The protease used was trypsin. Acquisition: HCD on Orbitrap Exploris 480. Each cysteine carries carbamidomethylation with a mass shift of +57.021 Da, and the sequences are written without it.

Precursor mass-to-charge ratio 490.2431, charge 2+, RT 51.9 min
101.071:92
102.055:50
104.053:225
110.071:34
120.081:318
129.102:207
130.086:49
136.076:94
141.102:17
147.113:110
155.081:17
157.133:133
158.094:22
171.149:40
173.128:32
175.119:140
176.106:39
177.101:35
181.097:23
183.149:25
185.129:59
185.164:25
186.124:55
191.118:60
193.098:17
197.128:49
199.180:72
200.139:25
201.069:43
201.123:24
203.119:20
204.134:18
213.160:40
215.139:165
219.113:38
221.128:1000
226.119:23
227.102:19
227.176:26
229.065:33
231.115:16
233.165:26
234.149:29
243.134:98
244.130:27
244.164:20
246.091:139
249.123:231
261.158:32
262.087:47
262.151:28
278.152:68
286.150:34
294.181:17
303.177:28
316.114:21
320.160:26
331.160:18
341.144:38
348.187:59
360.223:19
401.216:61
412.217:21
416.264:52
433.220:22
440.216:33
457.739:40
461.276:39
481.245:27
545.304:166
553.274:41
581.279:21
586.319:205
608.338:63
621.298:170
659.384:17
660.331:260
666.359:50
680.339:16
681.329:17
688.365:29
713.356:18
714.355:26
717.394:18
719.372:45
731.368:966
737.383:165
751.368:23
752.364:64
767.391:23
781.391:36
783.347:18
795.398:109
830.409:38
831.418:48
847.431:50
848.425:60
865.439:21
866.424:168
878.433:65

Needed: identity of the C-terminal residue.
That is arginine (R).

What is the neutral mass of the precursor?
Mass (neutral) 978.472 Da, computed as (m/z − 1.00728) × 2.

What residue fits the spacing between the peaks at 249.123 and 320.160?
Gap: 71.037 | Match: alanine (A) | Residue mass: 71.037

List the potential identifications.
{"TFADELQR": "90%"}

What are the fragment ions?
[(175.119, "y1"), (303.177, "y2"), (416.264, "y3"), (545.304, "y4"), (660.331, "y5"), (731.368, "y6"), (878.433, "y7"), (249.123, "b2"), (320.160, "b3"), (158.094, "y1-NH3"), (286.150, "y2-NH3"), (713.356, "y6-H2O"), (231.115, "b2-H2O"), (221.128, "a2"), (481.245, "p-H2O(2+)"), (191.118, "internal FA-CO"), (215.139, "internal EL-CO"), (219.113, "internal FA"), (243.134, "internal EL"), (316.114, "internal ADE"), (101.071, "immonium Q"), (102.055, "immonium E"), (120.081, "immonium F")]